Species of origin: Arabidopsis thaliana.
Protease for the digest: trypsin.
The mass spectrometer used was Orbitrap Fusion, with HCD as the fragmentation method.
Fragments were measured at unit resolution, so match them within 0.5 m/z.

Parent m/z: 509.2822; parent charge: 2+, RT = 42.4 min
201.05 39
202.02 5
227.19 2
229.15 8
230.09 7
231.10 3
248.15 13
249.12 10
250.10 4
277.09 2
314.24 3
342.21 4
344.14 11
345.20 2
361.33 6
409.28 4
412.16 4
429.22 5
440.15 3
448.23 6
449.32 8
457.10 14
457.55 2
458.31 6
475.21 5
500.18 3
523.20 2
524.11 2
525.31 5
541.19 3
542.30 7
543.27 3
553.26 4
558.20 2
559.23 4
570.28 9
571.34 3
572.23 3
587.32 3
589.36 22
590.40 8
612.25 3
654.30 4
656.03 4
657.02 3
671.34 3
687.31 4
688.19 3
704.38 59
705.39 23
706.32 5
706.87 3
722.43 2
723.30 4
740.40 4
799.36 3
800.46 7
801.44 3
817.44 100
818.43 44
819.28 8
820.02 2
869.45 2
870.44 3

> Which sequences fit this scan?
SLLDNNITK
Match probability: 0.99
Also possible: none

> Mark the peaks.
b2 = 201.05, y2 = 248.15, b3 = 314.24, y3 = 361.33, b4 = 429.22, y4 = 475.21, b5-H2O = 525.31, y5 = 589.36, y5 M+1 = 590.40, y6-NH3 = 687.31, y6 = 704.38, y6 M+1 = 705.39, y7 = 817.44, y7 M+1 = 818.43